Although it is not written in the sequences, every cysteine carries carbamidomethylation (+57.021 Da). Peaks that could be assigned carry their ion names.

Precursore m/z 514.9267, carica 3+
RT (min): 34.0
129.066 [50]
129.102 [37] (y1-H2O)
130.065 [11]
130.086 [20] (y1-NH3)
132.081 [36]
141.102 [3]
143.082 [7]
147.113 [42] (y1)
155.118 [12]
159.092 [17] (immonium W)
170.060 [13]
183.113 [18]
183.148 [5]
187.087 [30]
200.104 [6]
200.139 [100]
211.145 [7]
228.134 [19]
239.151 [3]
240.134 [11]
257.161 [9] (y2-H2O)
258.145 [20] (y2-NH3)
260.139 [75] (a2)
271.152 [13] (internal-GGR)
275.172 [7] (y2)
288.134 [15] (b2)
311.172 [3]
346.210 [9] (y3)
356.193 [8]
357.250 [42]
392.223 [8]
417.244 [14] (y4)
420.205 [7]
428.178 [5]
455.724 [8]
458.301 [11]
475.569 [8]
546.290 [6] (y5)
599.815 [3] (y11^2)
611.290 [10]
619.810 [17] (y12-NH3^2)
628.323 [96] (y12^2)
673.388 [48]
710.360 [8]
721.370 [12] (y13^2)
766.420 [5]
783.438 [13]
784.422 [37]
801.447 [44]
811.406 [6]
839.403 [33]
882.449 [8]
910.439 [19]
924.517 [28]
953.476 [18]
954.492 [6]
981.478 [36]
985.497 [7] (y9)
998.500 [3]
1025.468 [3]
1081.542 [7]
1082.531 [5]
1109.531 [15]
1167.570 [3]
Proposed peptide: TWGGRPENVEAAQK [near certain]
PTMs: none
Elemental formula: C66H103N21O22
Precursor error: -0.2 ppm
Explained intensity: 35%
Backbone bonds with an ion: 9 of 13
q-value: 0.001
Protein match: Fructose-bisphosphate aldolase (FBA2, A0A3Q7EYM6)
Neutral mass: 1541.758 Da
Stretches of unproven order: G4-R5, P6-V9

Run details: Species sampled: Solanum lycopersicum. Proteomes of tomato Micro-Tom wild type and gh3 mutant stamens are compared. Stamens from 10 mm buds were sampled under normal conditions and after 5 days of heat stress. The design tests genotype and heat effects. Sample details: strain: Micro-Tom; material: stamens from 10 mm floral buds. Protease used: trypsin. Spectra from Q Exactive.